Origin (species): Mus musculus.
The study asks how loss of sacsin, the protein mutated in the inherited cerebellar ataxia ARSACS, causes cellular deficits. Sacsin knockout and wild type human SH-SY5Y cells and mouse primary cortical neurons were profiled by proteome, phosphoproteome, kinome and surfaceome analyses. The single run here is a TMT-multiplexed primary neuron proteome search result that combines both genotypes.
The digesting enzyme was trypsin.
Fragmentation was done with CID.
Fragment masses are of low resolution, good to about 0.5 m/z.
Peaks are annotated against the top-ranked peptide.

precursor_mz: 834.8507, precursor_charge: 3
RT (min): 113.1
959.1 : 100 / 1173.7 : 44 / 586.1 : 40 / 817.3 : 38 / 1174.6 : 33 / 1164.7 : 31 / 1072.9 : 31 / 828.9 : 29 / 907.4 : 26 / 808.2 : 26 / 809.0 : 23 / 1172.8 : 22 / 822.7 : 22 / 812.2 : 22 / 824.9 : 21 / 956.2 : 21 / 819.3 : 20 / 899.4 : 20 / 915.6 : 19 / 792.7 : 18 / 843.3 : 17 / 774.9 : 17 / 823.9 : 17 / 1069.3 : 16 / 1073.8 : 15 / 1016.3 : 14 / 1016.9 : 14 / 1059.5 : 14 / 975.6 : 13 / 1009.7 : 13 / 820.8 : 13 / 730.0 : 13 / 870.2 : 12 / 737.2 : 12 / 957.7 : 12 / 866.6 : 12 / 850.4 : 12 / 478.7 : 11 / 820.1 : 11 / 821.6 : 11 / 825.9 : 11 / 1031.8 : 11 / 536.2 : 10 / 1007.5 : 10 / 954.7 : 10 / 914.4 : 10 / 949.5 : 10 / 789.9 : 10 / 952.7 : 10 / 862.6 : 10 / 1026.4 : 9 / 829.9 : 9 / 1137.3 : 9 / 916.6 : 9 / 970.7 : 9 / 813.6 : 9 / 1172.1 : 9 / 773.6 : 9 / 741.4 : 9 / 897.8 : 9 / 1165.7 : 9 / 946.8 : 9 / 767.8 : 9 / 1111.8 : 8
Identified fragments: 915.6 = y17++; 959.1 = y18++ +S; 1072.9 = y20++ +LD; 586.1 = b3+ +[TMT6plex]-QLD; 843.3 = b6+ +SGL; 956.2 = b7+ +L; 1069.3 = b8+ +L; 1059.5 = b18++; 1164.7 = b20++ +PL; 828.9 = prec-H2O+++
Proposed peptide: [TMT6plex]-QLDSGLLLVTGPLVINRVPLR (secure)
Calculated monoisotopic mass: 2501.5260 Da
Mass error: +1.7 ppm
Matched intensity: 29%
Protein match: Large ribosomal subunit protein eL6 (Rpl6, P47911)
Protein positions: 175-195
Order taken from the database: L2-D3, G5-L6, V9-V18, P19-L20